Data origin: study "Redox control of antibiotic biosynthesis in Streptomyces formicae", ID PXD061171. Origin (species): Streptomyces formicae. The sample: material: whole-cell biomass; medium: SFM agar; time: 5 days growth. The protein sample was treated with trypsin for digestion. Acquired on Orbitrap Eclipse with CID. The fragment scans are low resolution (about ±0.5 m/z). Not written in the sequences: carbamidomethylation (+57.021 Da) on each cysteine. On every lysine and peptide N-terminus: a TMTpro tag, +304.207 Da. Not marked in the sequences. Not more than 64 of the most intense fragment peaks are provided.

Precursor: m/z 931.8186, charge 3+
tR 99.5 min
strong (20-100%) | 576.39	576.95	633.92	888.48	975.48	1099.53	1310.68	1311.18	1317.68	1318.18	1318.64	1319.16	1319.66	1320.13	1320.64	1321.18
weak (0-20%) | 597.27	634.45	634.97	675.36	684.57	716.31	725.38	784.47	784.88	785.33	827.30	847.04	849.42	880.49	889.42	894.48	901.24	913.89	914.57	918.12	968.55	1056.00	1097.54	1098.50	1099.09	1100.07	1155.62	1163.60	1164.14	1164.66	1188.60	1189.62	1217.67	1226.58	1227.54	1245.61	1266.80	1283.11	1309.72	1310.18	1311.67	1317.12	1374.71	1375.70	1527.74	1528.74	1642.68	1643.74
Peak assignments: 576.39 is y10^2+; 1266.80 is y11; 633.92 is y11^2+; 784.47 is y13^2+; 849.42 is y14^2+; 913.89 is y15^2+; 1099.53 is y20^2+; 1163.60 is y21^2+; 597.27 is b2; 725.38 is b4; 968.55 is b7; 1097.54 is b8; 1226.58 is b9; 1527.74 is b11; 1642.68 is b12; 1056.00 is b16^2+; 1310.18 is b21^2+; 684.57 is y6 or y18-H2O^3+; 1227.54 is b9 isotope; 1528.74 is b11 isotope
Proposed peptides:
  YEGATAAEEWDDLVVRPLLADR (90%)
Mods: only the fixed ones; Molecular formula: C118[13C]7H194N30[15N]2O40; Error: +1.2 ppm; Intensity explained: 21%; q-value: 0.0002; Protein match: Putative LysR-family transcriptional regulator (KY5_4854, A0A291QE25); Location: 150-171; Organism: Streptomyces formicae